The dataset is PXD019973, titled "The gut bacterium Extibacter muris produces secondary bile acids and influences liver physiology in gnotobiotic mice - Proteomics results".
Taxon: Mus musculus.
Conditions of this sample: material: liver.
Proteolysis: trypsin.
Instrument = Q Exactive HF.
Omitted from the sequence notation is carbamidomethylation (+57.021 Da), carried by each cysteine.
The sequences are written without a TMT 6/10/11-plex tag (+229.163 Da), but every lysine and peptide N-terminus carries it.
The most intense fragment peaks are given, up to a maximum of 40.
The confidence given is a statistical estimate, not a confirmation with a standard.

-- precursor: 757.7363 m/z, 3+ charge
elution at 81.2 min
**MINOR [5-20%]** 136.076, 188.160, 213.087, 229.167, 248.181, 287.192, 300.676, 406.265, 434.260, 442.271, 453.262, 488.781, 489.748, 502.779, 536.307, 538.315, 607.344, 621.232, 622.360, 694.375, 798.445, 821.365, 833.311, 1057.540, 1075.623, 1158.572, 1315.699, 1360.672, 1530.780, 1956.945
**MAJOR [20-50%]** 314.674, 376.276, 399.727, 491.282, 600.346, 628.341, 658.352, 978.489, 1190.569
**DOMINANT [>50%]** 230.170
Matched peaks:
| m/z | ion |
|---|---|
| 376.276 | y1 +K |
| 536.307 | y2 +C |
| 607.344 | y3 +A |
| 694.375 | y4 +S |
| 1190.569 | y8 |
| 1360.672 | y10 +AV |
| 1530.780 | y12 +GI |
| 287.192 | b1 +G |
| 434.260 | b2 +F |
| 491.282 | b3 +G |
| 628.341 | b4 +H |
| 314.674 | b4++ |
| 798.445 | b6 +IG |
| 399.727 | b6++ |
| 1315.699 | b11 |
| 658.352 | b11++ |
| 406.265 | a2 |
| 600.346 | a4 |
| 136.076 | Imm-Y |
| 230.170 | cleaved tag |
Possible identities:
1) GFGHIGIAVPDVYSACK and a sodium ion in place of a proton (+21.982 Da), position not fixed by the fragments [0.90]
Protein match: Lactoylglutathione lyase (Glo1, Q9CPU0); Measured neutral mass: 2270.187 Da